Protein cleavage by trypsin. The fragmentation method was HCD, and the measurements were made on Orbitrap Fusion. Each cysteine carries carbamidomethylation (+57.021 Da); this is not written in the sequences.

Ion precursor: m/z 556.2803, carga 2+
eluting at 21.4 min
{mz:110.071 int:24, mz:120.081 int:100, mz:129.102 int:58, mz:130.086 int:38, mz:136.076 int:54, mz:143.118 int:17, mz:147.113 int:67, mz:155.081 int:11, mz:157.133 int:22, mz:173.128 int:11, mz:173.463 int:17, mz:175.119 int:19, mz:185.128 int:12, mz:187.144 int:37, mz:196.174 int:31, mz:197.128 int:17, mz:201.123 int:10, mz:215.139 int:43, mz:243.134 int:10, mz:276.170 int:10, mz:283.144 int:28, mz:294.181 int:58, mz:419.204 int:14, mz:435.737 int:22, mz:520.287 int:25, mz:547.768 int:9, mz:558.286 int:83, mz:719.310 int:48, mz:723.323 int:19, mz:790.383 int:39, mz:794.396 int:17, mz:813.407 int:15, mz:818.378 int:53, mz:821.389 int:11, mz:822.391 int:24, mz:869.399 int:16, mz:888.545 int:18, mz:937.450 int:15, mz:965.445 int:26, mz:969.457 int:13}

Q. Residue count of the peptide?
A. Number of residues: 9.

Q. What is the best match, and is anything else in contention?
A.
  RFDEGNVFK, probability 99%

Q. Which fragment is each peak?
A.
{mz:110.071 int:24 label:n/a, mz:120.081 int:100 label:Imm-F, mz:129.102 int:58 label:y1-H2O, mz:130.086 int:38 label:y1-NH3, mz:136.076 int:54 label:n/a, mz:143.118 int:17 label:n/a, mz:147.113 int:67 label:y1, mz:155.081 int:11 label:n/a, mz:157.133 int:22 label:n/a, mz:173.128 int:11 label:n/a, mz:173.463 int:17 label:n/a, mz:175.119 int:19 label:n/a, mz:185.128 int:12 label:n/a, mz:187.144 int:37 label:n/a, mz:196.174 int:31 label:n/a, mz:197.128 int:17 label:n/a, mz:201.123 int:10 label:n/a, mz:215.139 int:43 label:n/a, mz:243.134 int:10 label:n/a, mz:276.170 int:10 label:y2-H2O, mz:283.144 int:28 label:n/a, mz:294.181 int:58 label:y2, mz:419.204 int:14 label:b3, mz:435.737 int:22 label:n/a, mz:520.287 int:25 label:n/a, mz:547.768 int:9 label:p-NH3 2+, mz:558.286 int:83 label:n/a, mz:719.310 int:48 label:b6, mz:723.323 int:19 label:n/a, mz:790.383 int:39 label:a7, mz:794.396 int:17 label:n/a, mz:813.407 int:15 label:n/a, mz:818.378 int:53 label:b7, mz:821.389 int:11 label:n/a, mz:822.391 int:24 label:n/a, mz:869.399 int:16 label:n/a, mz:888.545 int:18 label:n/a, mz:937.450 int:15 label:a8, mz:965.445 int:26 label:b8, mz:969.457 int:13 label:n/a}

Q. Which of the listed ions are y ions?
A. y1 and y2.

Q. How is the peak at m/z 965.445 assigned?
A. For m/z 965.445, the assignment is b8: the first 8 residues (RFDEGNVF), charge 1+.

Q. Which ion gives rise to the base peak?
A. Peak at m/z 120.081, assigned Imm-F: the immonium ion of phenylalanine.